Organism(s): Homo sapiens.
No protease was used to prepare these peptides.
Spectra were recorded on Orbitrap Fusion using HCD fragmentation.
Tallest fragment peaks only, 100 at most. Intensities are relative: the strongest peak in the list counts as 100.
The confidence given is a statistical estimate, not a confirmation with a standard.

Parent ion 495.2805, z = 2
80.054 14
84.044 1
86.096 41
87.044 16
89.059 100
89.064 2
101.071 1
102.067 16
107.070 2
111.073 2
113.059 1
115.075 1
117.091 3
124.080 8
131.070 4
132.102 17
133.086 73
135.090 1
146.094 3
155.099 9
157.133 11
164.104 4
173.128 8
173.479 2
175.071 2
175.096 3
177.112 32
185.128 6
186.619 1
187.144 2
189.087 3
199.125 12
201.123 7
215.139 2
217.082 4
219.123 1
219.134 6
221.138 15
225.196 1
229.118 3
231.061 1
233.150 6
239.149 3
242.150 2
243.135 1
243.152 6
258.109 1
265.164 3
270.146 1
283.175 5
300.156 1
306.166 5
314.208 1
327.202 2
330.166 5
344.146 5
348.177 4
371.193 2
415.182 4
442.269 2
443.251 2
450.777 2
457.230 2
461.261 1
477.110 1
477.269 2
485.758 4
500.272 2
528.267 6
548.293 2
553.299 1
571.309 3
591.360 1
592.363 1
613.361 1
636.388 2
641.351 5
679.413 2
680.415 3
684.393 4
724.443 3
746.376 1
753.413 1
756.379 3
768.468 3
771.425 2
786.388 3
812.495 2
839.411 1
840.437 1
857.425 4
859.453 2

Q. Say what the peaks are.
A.
m/z 132.102: y(1) +L
m/z 219.134: y(2) +S
m/z 306.166: y(3) +S
m/z 548.293: y(5) +EI
m/z 201.123: b(2) +SL
m/z 314.208: b(3) +L
m/z 442.269: b(4) +Q
m/z 571.309: b(5) +E
m/z 684.393: b(6) +I
m/z 771.425: b(7) +S
m/z 553.299: b(5)-H2O
m/z 753.413: b(7)-H2O
m/z 173.128: a(2)
m/z 84.044: E-H2O immonium
m/z 86.096: L/I immonium
m/z 101.071: Q immonium

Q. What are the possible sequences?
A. SLLQEISSL - 99%
Likely also present: ALDDLIDTL (2+), giving b(2) 185.128, y(2) 233.150, b(3) 300.156, y(3) 348.177, b(4) 415.182, y(4) 461.261, b(5) 528.267, b(6) 641.351, b(7) 756.379, b(8) 857.425